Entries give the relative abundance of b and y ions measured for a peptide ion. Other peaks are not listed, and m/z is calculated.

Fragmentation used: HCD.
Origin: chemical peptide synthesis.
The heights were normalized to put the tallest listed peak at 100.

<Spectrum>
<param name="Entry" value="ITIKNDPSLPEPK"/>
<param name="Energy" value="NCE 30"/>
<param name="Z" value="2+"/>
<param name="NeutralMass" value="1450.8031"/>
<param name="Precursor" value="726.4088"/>
<ions>
<ion mz="147.113" intensity="10" annotation="y1"/>
<ion mz="215.139" intensity="10" annotation="b2"/>
<ion mz="244.166" intensity="100" annotation="y2"/>
<ion mz="456.318" intensity="6" annotation="b4"/>
<ion mz="470.261" intensity="59" annotation="y4"/>
<ion mz="570.361" intensity="2" annotation="b5"/>
<ion mz="583.345" intensity="4" annotation="y5"/>
<ion mz="685.388" intensity="39" annotation="b6"/>
<ion mz="767.430" intensity="79" annotation="y7"/>
<ion mz="869.473" intensity="2" annotation="b8"/>
<ion mz="882.457" intensity="12" annotation="y8"/>
<ion mz="982.557" intensity="20" annotation="b9"/>
<ion mz="996.500" intensity="25" annotation="y9"/>
<ion mz="1208.652" intensity="23" annotation="b11"/>
</ions>
</Spectrum>

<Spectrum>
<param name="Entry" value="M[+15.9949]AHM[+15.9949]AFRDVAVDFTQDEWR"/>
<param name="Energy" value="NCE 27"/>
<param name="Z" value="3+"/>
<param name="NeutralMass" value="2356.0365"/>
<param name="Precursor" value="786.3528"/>
<ions>
<ion mz="175.119" intensity="20" annotation="y1"/>
<ion mz="219.080" intensity="7" annotation="b2"/>
<ion mz="356.139" intensity="26" annotation="b3"/>
<ion mz="361.198" intensity="51" annotation="y2"/>
<ion mz="490.241" intensity="36" annotation="y3"/>
<ion mz="496.707" intensity="41" annotation="b8++"/>
<ion mz="503.174" intensity="7" annotation="b4"/>
<ion mz="546.242" intensity="46" annotation="b9++"/>
<ion mz="581.760" intensity="92" annotation="b10++"/>
<ion mz="605.268" intensity="26" annotation="y4"/>
<ion mz="631.294" intensity="39" annotation="b11++"/>
<ion mz="688.808" intensity="61" annotation="b12++"/>
<ion mz="733.326" intensity="54" annotation="y5"/>
<ion mz="762.342" intensity="21" annotation="b13++"/>
<ion mz="818.889" intensity="10" annotation="y13++"/>
<ion mz="834.374" intensity="62" annotation="y6"/>
<ion mz="892.424" intensity="20" annotation="y14++"/>
<ion mz="927.942" intensity="46" annotation="y15++"/>
<ion mz="934.409" intensity="10" annotation="b16++"/>
<ion mz="981.442" intensity="100" annotation="y7"/>
<ion mz="998.930" intensity="10" annotation="b17++"/>
<ion mz="1001.460" intensity="56" annotation="y16++"/>
<ion mz="1069.989" intensity="31" annotation="y17++"/>
<ion mz="1096.469" intensity="98" annotation="y8"/>
<ion mz="1162.513" intensity="8" annotation="b10"/>
<ion mz="1195.538" intensity="43" annotation="y9"/>
<ion mz="1266.575" intensity="26" annotation="y10"/>
</ions>
</Spectrum>

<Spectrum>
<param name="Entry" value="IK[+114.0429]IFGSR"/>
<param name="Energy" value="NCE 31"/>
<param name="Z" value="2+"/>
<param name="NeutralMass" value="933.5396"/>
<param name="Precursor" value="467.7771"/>
<ions>
<ion mz="175.119" intensity="5" annotation="y1"/>
<ion mz="262.151" intensity="1" annotation="y2"/>
<ion mz="319.172" intensity="12" annotation="y3"/>
<ion mz="356.229" intensity="11" annotation="b2"/>
<ion mz="411.235" intensity="15" annotation="y6++"/>
<ion mz="466.241" intensity="40" annotation="y4"/>
<ion mz="469.313" intensity="4" annotation="b3"/>
<ion mz="579.325" intensity="100" annotation="y5"/>
<ion mz="616.382" intensity="1" annotation="b4"/>
<ion mz="673.403" intensity="3" annotation="b5"/>
<ion mz="821.463" intensity="37" annotation="y6"/>
</ions>
</Spectrum>

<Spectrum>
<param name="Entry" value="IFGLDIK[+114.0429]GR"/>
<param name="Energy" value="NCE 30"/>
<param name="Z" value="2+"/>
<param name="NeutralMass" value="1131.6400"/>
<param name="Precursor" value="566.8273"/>
<ions>
<ion mz="175.119" intensity="2" annotation="y1"/>
<ion mz="232.140" intensity="7" annotation="y2"/>
<ion mz="261.160" intensity="17" annotation="b2"/>
<ion mz="318.181" intensity="19" annotation="b3"/>
<ion mz="351.698" intensity="1" annotation="y5++"/>
<ion mz="408.240" intensity="3" annotation="y6++"/>
<ion mz="431.265" intensity="1" annotation="b4"/>
<ion mz="436.751" intensity="5" annotation="y7++"/>
<ion mz="474.278" intensity="12" annotation="y3"/>
<ion mz="510.285" intensity="19" annotation="y8++"/>
<ion mz="546.292" intensity="3" annotation="b5"/>
<ion mz="587.362" intensity="16" annotation="y4"/>
<ion mz="702.389" intensity="38" annotation="y5"/>
<ion mz="815.473" intensity="10" annotation="y6"/>
<ion mz="872.495" intensity="100" annotation="y7"/>
<ion mz="1019.563" intensity="24" annotation="y8"/>
</ions>
</Spectrum>

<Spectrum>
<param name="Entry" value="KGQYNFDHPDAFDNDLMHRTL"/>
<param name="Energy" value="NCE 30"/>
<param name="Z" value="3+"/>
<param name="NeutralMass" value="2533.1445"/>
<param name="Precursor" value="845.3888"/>
<ions>
<ion mz="186.124" intensity="10" annotation="b2"/>
<ion mz="233.150" intensity="3" annotation="y2"/>
<ion mz="314.182" intensity="11" annotation="b3"/>
<ion mz="329.179" intensity="4" annotation="y5++"/>
<ion mz="385.721" intensity="6" annotation="y6++"/>
<ion mz="389.251" intensity="36" annotation="y3"/>
<ion mz="443.234" intensity="4" annotation="y7++"/>
<ion mz="477.246" intensity="8" annotation="b4"/>
<ion mz="495.725" intensity="22" annotation="b8++"/>
<ion mz="500.256" intensity="13" annotation="y8++"/>
<ion mz="526.310" intensity="48" annotation="y4"/>
<ion mz="544.251" intensity="9" annotation="b9++"/>
<ion mz="557.769" intensity="4" annotation="y9++"/>
<ion mz="591.289" intensity="7" annotation="b5"/>
<ion mz="601.765" intensity="75" annotation="b10++"/>
<ion mz="631.303" intensity="9" annotation="y10++"/>
<ion mz="637.283" intensity="34" annotation="b11++"/>
<ion mz="657.350" intensity="52" annotation="y5"/>
<ion mz="666.822" intensity="21" annotation="y11++"/>
<ion mz="710.818" intensity="18" annotation="b12++"/>
<ion mz="724.335" intensity="9" annotation="y12++"/>
<ion mz="738.357" intensity="10" annotation="b6"/>
<ion mz="768.331" intensity="44" annotation="b13++"/>
<ion mz="770.434" intensity="61" annotation="y6"/>
<ion mz="772.862" intensity="100" annotation="y13++"/>
<ion mz="825.353" intensity="4" annotation="b14++"/>
<ion mz="841.391" intensity="38" annotation="y14++"/>
<ion mz="853.384" intensity="57" annotation="b7"/>
<ion mz="882.866" intensity="33" annotation="b15++"/>
<ion mz="885.461" intensity="22" annotation="y7"/>
<ion mz="898.905" intensity="8" annotation="y15++"/>
<ion mz="939.408" intensity="11" annotation="b16++"/>
<ion mz="972.439" intensity="21" annotation="y16++"/>
<ion mz="990.443" intensity="77" annotation="b8"/>
<ion mz="999.504" intensity="47" annotation="y8"/>
<ion mz="1004.928" intensity="5" annotation="b17++"/>
<ion mz="1029.460" intensity="16" annotation="y17++"/>
<ion mz="1073.458" intensity="5" annotation="b18++"/>
<ion mz="1087.496" intensity="4" annotation="b9"/>
<ion mz="1110.992" intensity="17" annotation="y18++"/>
<ion mz="1114.531" intensity="41" annotation="y9"/>
<ion mz="1202.522" intensity="5" annotation="b10"/>
<ion mz="1203.532" intensity="31" annotation="y20++"/>
<ion mz="1261.599" intensity="22" annotation="y10"/>
<ion mz="1332.636" intensity="18" annotation="y11"/>
<ion mz="1447.663" intensity="9" annotation="y12"/>
<ion mz="1544.716" intensity="11" annotation="y13"/>
</ions>
</Spectrum>